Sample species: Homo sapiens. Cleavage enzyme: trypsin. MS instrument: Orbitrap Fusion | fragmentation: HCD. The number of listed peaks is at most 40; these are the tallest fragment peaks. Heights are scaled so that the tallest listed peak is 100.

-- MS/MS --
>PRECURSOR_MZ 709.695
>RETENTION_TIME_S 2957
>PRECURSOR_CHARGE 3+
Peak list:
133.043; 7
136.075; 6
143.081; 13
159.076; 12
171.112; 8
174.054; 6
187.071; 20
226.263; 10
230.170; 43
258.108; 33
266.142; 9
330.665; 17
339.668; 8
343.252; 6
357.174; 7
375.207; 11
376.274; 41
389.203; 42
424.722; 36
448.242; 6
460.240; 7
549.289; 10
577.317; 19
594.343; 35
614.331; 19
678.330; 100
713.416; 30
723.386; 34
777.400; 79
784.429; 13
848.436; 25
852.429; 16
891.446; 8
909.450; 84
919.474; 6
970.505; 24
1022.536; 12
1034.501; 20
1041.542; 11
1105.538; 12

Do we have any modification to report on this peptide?
Affirmative: a TMT 6/10/11-plex tag on the N-terminus, oxidation on M1, dioxidation on W14 and a TMT 6/10/11-plex tag on K15.

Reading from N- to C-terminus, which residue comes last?
Lysine (K)

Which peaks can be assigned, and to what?
678.330 → b(4)
909.450 → y(5)
777.400 → b(5)
230.170 → intact tag
376.274 → y(1)
594.343 → y(2)
723.386 → y(3)
258.108 → int. AAD
848.436 → b(6)
970.505 → b(8)-CH4SO
1034.501 → b(8)
187.071 → int. AD
614.331 → b(4)-CH4SO
577.317 → y(2)-NH3
852.429 → y(4)
143.081 → int. AA
1022.536 → y(6)
159.076 → int. AD-CO
1105.538 → b(9)
1041.542 → b(9)-CH4SO
549.289 → b(3)
171.112 → int. VA
891.446 → y(5)-H2O
357.174 → int. VAAD
448.242 → b(2)
919.474 → b(7)

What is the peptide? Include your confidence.
(+229.16)-M(+15.99)ATEVAADALGEEW(+31.99)K(+229.16)
Certainty: high, 90%

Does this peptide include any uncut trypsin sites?
Zero missed sites.

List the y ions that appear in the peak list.
y1, y2, y3, y4, y5 and y6.

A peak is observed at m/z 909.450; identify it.
The ion y(5) gives the peak at m/z 909.450; it corresponds to the last 5 residues (GEEWK), charge 1+.

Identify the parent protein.
Small ribosomal subunit protein eS6 (RPS6, P62753), residues 32 to 46.